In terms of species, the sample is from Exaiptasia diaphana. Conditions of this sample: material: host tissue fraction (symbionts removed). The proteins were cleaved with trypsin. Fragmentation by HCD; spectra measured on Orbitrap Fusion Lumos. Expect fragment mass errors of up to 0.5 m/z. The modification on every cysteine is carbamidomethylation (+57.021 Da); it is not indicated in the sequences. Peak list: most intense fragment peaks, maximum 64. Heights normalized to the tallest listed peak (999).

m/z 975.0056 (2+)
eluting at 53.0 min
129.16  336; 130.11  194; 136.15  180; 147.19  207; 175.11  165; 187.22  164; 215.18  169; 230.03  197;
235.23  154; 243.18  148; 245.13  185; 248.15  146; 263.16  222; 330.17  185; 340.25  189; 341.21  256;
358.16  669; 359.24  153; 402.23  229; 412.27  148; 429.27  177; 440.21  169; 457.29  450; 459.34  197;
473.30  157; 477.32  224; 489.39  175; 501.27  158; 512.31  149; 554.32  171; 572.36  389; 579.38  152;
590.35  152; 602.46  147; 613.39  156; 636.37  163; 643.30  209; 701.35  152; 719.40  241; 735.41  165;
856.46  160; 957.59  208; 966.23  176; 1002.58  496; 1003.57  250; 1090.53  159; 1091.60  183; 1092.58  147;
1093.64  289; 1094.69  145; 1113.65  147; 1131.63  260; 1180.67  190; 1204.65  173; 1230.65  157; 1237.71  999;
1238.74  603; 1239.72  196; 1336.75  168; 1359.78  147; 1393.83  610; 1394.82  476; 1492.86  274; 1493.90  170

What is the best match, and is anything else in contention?
1. DNQVVGVGSGSTIVYAVQR 0.99

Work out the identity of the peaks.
{"1237.71": "y12", "358.16": "b3", "1393.83": "y14", "1238.74": "y12 isotope", "1394.82": "y14 isotope", "457.29": "b4", "1093.64": "y10", "1492.86": "y15", "341.21": "b3-NH3", "402.23": "y3", "230.03": "b2", "1180.67": "y11", "340.25": "b3-H2O", "330.17": "a3", "136.15": "imm(Y)", "429.27": "a4", "966.23": "precursor-H2O(2+)", "1493.90": "y15 isotope", "440.21": "b4-NH3", "1336.75": "y13", "735.41": "y6", "175.11": "y1", "636.37": "y5", "856.46": "b9", "473.30": "y4", "613.39": "b6", "359.24": "b3 isotope", "1094.69": "y10 isotope"}

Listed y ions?
y1, y3, y4, y5, y6, y10, y11, y12, y13, y14 and y15.

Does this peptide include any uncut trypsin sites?
No missed cleavages.

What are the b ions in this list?
b2, b3, b4, b6 and b9.

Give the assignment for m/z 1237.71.
Peak m/z 1237.71 -> y12: the last 12 residues (GSGSTIVYAVQR), charge 1+.